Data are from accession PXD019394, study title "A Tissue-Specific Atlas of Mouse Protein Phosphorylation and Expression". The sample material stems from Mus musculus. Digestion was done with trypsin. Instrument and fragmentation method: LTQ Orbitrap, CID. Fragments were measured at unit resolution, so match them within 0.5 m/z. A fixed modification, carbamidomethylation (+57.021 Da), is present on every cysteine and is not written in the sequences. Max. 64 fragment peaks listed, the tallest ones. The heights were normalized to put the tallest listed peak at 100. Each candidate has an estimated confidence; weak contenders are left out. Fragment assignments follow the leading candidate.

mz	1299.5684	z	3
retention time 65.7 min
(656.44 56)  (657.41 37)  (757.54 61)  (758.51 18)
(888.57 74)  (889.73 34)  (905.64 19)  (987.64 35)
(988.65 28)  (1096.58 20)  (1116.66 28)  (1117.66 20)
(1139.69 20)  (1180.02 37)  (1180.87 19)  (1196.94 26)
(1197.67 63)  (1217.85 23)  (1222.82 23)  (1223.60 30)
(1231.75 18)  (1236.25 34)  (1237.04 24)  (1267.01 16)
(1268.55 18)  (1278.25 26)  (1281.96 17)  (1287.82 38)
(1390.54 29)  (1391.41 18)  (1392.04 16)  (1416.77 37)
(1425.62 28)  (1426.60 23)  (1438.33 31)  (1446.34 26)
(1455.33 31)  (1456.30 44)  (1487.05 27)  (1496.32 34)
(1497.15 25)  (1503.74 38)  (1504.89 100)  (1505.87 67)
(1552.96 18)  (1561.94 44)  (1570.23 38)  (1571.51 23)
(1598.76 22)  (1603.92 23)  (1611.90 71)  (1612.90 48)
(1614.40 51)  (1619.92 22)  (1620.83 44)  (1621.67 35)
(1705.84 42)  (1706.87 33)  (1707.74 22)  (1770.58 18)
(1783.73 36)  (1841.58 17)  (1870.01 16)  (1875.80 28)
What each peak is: y6 656.44, y7 757.54, y7 13C 758.51, y8 888.57, y8 13C 889.73, y9 987.64, y9 13C 988.65, b19++ 1096.58, y10 1116.66, y10 13C 1117.66, b21++ 1197.67, y33+++ 1223.60, y23++ 1236.25, y12 1287.82, y13 1416.77, b27-H2O++ 1496.32, y14 1503.74, b14 1598.76, y29++ 1614.40, y16 1705.84, y16 13C 1706.87, y32++ 1770.58, b32++ 1783.73, b34++ 1875.80
Ranked matches:
  IDEPNTPYHN[Deamidated]MIGDDEDAYSDSEGNEVMTPDILAK	uncertain
  IDEPNTPYHNMIGDDEDAYSDSEGNEVMTPDILAK isolated at M+1	outside chance
  IDEPN[Deamidated]TPYHNMIGDDEDAYSDSEGNEVMTPDILAK	outside chance
Observed mass: 3895.683 Da